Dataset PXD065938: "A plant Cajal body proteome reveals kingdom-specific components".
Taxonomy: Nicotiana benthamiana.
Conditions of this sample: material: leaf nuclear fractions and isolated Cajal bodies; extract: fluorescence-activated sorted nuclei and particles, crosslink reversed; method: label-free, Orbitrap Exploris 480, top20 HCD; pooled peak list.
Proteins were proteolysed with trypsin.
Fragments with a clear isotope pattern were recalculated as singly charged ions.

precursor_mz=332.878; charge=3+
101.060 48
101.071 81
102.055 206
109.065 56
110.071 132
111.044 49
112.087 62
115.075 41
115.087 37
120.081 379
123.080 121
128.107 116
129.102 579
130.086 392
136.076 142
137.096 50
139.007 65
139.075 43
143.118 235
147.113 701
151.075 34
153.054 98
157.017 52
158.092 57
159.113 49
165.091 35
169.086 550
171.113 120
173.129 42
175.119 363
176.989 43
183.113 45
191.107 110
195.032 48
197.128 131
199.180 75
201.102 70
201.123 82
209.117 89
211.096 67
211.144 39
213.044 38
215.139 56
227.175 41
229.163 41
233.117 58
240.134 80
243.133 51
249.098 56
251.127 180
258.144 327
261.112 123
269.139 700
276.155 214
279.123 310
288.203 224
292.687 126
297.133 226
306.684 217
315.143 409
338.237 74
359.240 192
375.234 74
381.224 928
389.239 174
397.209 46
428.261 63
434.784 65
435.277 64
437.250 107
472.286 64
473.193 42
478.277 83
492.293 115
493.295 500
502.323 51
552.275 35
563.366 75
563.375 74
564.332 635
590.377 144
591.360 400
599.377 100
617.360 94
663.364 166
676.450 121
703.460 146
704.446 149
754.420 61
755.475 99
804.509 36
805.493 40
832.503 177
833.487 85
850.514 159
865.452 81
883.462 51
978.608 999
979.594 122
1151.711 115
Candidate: QLRPLIEK (confidence 0.99)
Bond coverage: 7 of 7
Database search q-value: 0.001
Precursor neutral mass: 995.612 Da
Stretches of unproven order: none
Identified fragments: a1 = 101.071, immonium E = 102.055, immonium R-NH3 = 112.087, y1-H2O = 129.102, y1-NH3 = 130.086, y1 = 147.113, y2-H2O = 258.144, y2 = 276.155, b3-NH3 = 381.224, y3 = 389.239, y7++ = 434.784, b4-NH3 = 478.277, y4 = 502.323, b5-H2O = 590.377, b5-NH3 = 591.360, y5 = 599.377, b6-H2O = 703.460, b6-NH3 = 704.446, y6 = 755.475, b7-H2O = 832.503, b7-NH3 = 833.487, b7 = 850.514